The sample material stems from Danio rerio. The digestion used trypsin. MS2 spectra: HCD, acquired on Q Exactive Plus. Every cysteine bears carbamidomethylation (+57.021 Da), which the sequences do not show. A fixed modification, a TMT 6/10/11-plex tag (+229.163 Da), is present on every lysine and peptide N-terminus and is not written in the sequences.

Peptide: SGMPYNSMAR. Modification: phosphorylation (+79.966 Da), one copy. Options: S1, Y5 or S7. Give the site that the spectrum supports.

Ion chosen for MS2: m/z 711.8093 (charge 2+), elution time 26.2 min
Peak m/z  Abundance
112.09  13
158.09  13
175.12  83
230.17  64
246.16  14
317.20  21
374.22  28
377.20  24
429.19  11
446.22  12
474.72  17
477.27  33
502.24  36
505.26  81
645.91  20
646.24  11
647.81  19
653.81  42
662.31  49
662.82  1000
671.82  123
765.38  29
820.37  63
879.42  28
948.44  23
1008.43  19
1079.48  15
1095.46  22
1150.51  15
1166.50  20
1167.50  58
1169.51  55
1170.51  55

The peptide is SGMPYNS[+79.9663]MAR, with the modification on S7. ion(s): b5+ at 765.38 and b6+ at 879.42 | fits: S7 | does not fit: Y5. Supporting ion data: b3+ at 505.26, b5+ at 765.38 and b6+ at 879.42. Fit: S7, not S1.

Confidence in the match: confident, 99%
Peak assignments:
* 112.09 = immonium R-NH3
* 158.09 = y1-NH3+
* 175.12 = y1+
* 230.17 = tag ion
* 246.16 = y2+
* 317.20 = b1+
* 374.22 = b2+
* 377.20 = y3+
* 446.22 = y4-H3PO4+
* 477.27 = a3+
* 505.26 = b3+
* 662.82 = precursor-H3PO4++
* 765.38 = b5+
* 820.37 = y7-H3PO4+
* 879.42 = b6+
* 948.44 = b7-H3PO4+
* 1008.43 = y9-H3PO4+
* 1079.48 = b8-H3PO4+